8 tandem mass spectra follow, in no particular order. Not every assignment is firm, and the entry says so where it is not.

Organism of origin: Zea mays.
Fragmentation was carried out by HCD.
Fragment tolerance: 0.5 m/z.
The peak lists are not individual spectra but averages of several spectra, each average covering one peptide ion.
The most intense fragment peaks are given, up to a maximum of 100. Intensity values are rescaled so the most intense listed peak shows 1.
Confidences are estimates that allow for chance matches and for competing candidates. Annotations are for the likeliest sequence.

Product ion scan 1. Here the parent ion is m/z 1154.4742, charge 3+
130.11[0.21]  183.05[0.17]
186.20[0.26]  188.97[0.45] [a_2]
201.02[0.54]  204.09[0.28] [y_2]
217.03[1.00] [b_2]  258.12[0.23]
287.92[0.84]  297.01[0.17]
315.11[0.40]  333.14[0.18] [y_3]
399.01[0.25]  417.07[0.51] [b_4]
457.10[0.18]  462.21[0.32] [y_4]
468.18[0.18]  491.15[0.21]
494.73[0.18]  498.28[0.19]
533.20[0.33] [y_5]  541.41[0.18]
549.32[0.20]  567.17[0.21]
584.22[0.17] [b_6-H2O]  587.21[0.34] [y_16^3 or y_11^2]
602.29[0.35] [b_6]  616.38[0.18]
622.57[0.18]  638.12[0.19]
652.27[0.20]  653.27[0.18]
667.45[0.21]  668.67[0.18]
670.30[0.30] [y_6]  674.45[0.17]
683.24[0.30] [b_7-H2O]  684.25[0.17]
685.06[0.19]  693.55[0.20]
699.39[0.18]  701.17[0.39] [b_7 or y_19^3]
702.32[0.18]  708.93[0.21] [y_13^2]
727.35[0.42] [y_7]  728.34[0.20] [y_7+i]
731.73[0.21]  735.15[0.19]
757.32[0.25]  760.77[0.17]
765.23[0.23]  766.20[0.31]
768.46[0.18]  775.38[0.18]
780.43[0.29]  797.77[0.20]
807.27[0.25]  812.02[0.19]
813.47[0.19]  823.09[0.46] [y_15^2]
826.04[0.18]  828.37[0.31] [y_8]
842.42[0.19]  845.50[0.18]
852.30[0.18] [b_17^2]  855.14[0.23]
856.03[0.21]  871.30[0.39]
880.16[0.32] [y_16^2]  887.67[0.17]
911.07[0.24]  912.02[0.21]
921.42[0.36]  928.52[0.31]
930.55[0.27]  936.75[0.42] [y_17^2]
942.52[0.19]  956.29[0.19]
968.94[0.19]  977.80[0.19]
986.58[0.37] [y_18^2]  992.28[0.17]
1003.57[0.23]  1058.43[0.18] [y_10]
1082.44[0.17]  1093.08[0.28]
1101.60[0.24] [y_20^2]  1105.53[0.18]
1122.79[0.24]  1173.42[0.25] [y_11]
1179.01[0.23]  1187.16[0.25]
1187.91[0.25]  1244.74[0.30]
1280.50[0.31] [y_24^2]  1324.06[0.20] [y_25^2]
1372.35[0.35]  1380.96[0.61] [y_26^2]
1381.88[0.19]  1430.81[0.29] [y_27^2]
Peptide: SEAEGQVNSADGN[+0.9840]TEVNNNNNEDETTGHAEEGK
Conf.: 0.65
Competing matches: SEAEGQVN[+0.9840]SADGNTEVNNNNNEDETTGHAEEGK, 0.10; SEAEGQVNSADGNTEVNNNN[+0.9840]NEDETTGHAEEGK, 0.05; SEAEGQVNSADGNTEVNN[+0.9840]NNNEDETTGHAEEGK, 0.05; none of these, 0.15
These differ only in where the modification sits.

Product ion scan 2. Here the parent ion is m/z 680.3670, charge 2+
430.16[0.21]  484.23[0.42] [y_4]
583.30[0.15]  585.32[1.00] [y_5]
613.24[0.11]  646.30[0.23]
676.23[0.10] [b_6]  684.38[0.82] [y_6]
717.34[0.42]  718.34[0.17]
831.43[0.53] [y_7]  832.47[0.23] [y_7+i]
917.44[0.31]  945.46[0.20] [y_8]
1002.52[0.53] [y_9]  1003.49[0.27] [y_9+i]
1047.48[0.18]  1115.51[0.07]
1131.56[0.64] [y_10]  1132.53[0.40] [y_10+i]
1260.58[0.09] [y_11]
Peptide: VEEGNFVTVPLR
Conf.: 0.99

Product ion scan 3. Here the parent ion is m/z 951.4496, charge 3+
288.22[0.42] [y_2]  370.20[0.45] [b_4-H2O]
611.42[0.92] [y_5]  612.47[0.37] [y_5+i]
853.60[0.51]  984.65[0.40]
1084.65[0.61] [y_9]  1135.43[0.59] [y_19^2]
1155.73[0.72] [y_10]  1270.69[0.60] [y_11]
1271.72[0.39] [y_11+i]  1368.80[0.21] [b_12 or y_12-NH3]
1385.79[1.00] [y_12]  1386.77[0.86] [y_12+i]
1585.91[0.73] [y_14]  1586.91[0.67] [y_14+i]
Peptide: SN[+0.9840]GQPVYNFC[+57.0215]VTVDDATMQISHVIR
Conf.: 0.50
Competing matches: SNGQPVYN[+0.9840]FC[+57.0215]VTVDDATMQISHVIR, 0.15; SNGQPVYNFC[+57.0215]VTVDDATMQ[+0.9840]ISHVIR, 0.15; SNGQ[+0.9840]PVYNFC[+57.0215]VTVDDATMQISHVIR, 0.05
These differ only in where the modification sits.

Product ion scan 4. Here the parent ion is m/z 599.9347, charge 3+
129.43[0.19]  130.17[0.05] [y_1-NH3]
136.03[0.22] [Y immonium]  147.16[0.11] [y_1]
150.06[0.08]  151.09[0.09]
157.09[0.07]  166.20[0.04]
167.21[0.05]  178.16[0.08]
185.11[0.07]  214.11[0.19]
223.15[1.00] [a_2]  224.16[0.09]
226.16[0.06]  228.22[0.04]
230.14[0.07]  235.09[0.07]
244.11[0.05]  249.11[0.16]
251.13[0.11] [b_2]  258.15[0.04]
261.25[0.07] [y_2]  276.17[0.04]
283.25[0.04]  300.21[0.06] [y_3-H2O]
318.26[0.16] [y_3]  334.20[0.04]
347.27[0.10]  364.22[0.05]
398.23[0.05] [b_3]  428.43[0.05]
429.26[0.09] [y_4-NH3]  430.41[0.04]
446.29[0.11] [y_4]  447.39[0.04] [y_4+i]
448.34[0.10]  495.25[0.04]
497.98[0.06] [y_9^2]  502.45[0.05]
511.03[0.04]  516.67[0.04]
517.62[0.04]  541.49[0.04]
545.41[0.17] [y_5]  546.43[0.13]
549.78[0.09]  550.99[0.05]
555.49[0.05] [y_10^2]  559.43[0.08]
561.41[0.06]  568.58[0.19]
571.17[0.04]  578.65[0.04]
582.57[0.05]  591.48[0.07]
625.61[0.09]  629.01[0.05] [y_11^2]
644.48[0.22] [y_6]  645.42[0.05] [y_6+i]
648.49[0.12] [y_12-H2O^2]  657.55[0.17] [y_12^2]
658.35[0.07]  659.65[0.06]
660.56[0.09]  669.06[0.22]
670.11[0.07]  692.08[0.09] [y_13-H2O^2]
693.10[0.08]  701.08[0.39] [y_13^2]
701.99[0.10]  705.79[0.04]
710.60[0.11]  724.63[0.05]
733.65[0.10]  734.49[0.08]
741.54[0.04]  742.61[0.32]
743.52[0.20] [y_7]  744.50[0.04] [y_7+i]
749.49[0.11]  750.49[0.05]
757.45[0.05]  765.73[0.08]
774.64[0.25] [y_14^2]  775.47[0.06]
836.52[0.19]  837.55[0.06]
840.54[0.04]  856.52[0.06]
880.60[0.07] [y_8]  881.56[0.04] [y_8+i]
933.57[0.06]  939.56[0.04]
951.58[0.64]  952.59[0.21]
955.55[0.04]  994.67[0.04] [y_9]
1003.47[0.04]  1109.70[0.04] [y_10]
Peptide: SYM[+15.9949]SGM[+15.9949]DNHVVVQGNK
Conf.: 0.99

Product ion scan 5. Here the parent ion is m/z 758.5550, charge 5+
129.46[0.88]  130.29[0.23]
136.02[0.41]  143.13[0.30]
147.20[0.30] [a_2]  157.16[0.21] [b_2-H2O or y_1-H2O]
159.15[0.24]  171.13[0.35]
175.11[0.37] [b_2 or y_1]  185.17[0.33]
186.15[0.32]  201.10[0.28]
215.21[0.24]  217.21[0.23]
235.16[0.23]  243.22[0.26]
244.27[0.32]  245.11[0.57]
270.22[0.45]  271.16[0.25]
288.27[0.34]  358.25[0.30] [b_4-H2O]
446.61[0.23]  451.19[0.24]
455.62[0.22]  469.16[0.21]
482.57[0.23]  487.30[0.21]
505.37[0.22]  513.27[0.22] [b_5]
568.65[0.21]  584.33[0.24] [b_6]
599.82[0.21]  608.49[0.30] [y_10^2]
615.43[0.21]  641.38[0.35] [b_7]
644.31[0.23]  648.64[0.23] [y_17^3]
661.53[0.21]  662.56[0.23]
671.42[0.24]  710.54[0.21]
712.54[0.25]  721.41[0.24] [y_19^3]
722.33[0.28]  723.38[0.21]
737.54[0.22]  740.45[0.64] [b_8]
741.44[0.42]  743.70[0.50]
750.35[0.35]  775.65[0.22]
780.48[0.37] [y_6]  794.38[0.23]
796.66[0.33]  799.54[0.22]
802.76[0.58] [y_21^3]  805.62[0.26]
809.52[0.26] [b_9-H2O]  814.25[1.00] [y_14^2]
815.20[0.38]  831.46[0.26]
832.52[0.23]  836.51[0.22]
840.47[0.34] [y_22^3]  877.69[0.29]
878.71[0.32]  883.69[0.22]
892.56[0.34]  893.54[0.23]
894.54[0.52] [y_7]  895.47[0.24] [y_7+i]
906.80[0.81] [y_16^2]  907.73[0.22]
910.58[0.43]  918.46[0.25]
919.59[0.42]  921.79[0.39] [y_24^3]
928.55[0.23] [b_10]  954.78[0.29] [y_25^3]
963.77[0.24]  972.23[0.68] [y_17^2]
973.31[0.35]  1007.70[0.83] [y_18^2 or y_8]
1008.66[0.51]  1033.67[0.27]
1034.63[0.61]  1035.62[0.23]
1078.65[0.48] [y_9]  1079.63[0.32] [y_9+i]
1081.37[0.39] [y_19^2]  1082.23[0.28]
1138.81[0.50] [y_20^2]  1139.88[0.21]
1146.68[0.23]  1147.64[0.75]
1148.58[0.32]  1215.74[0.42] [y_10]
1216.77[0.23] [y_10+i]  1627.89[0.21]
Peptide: SSSNHAGVSTVDELEDFAMGKPQSVHALNAEEFER
Conf.: 0.99

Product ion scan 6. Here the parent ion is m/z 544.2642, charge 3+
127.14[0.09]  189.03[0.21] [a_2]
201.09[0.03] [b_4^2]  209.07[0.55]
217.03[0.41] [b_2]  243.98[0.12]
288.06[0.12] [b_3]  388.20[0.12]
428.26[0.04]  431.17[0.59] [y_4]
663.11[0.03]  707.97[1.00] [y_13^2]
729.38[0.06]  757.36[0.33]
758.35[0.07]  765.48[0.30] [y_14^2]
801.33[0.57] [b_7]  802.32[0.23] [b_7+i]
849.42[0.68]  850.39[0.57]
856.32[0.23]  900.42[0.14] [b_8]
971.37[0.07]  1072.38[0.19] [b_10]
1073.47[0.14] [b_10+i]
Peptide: TDALREDVGDQAANR
Conf.: 0.99

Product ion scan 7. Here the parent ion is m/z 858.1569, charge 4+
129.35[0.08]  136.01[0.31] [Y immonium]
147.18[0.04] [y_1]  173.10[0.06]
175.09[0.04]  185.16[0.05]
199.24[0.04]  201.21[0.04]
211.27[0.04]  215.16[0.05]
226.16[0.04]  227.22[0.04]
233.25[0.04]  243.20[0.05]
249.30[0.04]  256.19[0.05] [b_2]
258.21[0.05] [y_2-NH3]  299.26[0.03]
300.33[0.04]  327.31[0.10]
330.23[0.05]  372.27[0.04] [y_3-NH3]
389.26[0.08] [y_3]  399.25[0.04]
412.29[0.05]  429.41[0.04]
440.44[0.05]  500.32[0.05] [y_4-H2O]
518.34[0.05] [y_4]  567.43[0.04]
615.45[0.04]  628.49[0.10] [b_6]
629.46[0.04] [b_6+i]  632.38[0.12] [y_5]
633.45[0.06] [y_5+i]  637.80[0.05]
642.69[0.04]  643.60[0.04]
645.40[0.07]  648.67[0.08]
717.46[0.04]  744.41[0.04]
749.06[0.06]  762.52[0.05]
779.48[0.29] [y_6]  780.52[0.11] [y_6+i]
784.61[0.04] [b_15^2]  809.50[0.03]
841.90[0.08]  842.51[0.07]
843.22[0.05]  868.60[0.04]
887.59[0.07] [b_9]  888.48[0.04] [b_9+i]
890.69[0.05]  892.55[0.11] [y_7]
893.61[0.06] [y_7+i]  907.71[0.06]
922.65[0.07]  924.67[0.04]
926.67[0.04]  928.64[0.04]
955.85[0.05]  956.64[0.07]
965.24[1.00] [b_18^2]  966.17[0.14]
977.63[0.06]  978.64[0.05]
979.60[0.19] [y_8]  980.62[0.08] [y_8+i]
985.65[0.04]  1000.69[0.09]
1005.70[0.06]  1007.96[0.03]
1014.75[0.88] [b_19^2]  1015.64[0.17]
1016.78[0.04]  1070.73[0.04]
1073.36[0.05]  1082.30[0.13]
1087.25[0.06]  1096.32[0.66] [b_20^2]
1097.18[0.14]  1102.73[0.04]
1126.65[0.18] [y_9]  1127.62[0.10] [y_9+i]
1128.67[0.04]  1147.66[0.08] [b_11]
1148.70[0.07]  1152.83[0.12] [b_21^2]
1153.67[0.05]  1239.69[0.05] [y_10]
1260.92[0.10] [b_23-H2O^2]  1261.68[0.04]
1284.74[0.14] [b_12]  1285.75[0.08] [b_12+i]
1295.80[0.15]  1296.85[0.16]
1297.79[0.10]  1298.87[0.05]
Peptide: RVLSGDTGTPYHPDADMDVYIFSLFNENQK
Conf.: 0.99

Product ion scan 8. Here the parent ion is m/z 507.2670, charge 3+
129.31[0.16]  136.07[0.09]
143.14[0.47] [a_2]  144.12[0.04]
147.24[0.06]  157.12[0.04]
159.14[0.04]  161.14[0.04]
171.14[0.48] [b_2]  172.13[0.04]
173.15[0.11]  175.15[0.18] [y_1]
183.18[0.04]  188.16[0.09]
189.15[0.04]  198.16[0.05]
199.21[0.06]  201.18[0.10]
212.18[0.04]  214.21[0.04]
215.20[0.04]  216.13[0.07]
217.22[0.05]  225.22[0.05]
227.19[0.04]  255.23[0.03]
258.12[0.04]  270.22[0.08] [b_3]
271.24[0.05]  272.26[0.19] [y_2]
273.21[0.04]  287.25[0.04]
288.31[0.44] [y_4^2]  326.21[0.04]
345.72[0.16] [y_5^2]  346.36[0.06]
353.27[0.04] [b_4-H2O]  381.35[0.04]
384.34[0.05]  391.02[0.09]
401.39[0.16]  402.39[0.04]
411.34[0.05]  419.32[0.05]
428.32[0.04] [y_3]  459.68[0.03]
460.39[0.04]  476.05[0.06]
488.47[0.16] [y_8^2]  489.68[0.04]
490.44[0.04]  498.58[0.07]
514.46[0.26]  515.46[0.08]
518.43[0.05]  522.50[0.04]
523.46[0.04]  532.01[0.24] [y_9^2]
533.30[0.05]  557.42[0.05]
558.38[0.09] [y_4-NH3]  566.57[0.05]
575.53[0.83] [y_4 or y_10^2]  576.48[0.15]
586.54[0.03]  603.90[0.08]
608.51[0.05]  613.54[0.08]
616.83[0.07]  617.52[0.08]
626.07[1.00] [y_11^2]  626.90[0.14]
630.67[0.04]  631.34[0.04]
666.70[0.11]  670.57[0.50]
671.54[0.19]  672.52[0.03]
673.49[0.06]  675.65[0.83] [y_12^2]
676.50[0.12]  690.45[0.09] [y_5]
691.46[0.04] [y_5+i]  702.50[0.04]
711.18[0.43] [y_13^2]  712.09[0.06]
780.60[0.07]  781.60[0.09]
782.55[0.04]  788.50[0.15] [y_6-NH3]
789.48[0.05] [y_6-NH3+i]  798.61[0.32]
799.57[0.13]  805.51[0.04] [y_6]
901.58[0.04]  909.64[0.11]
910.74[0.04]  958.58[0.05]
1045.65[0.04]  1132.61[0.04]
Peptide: VAVTSSGLDDFRPR
Conf.: 0.99